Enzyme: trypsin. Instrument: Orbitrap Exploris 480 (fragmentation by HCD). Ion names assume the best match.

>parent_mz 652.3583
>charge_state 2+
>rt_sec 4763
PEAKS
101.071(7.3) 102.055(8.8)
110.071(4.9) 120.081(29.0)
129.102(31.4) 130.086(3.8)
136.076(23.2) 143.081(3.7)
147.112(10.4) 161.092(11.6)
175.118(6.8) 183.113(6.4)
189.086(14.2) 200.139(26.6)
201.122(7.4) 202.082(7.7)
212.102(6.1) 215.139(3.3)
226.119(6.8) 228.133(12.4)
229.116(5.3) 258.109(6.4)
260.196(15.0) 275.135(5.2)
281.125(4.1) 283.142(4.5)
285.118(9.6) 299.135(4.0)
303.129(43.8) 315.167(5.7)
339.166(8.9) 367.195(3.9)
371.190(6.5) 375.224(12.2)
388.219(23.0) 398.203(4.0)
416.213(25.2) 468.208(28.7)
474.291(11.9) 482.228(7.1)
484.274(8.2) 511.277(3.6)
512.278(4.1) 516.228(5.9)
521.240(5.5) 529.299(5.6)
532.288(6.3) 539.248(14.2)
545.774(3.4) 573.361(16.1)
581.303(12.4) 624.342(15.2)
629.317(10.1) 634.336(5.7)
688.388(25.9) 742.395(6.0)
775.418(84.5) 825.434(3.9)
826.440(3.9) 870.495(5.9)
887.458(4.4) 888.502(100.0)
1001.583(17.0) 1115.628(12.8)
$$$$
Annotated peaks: y1 +K (147.112), y2 +L (260.196), y3 +D (375.224), y4 +V (474.291), y5 +V (573.361), y6 +D (688.388), y7 +S (775.418), y8 +L (888.502), y9 +I (1001.583), y10 +N (1115.628), b2 +TS (189.086), b3 +N (303.129), b4 +I (416.213), b5 +L (529.299), y1-H2O (129.102), y1-NH3 (130.086), y8-H2O (870.495), b3-H2O (285.118), b4-H2O (398.203), a2 (161.092), a3 (275.135), a4 (388.219), internal LS-H2O (183.113), internal NI-CO (200.139), internal LS (201.122), internal SN (202.082), internal NI (228.133), internal DL (229.116), internal SNI (315.167)
Assignment: TSNILSDVVDLK
Probability: 99%
Could also be: -
Modified residues: none | Calculated monoisotopic mass: 1302.7031 Da | Explained intensity: 66% | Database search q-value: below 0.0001 | Observed mass: 1302.702 Da